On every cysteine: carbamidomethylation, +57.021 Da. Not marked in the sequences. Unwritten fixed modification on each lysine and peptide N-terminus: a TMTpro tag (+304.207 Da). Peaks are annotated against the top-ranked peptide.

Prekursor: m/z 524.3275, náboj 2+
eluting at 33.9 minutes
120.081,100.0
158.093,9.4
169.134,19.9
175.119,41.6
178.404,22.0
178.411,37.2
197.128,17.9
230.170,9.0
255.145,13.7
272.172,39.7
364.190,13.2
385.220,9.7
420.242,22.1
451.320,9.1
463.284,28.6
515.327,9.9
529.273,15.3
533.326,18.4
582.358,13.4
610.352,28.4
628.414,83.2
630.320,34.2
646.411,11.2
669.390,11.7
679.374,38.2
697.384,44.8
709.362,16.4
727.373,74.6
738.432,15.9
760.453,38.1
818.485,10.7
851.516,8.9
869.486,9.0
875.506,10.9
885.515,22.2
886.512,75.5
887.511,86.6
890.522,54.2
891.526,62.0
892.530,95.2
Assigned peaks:
175.119: y1 +R
515.327: y5
628.414: y6 +I
420.242: b1 +D
533.326: b2 +I
646.411: b3 +L
760.453: b5 +GG
158.093: y1-17
385.220: y4-17
Possible identities:
#1 DILGGIR	65%
#2 DILGGLR	35%
The sequence fits with Ile and with Leu.

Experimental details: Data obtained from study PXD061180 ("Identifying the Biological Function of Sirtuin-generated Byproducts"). The sample originates from Homo sapiens. Recorded for this sample: strain: HCT116; material: cell lysate; extract: soluble fraction after 48-58 °C heat gradient; multiplexed treatments: water control, O-acetyl-ADP-ribose, ADP-ribose, nicotinamide, NAD, AMP (1 mM each). Proteins were proteolysed with trypsin. MS/MS on Orbitrap Fusion Lumos, fragmentation by HCD.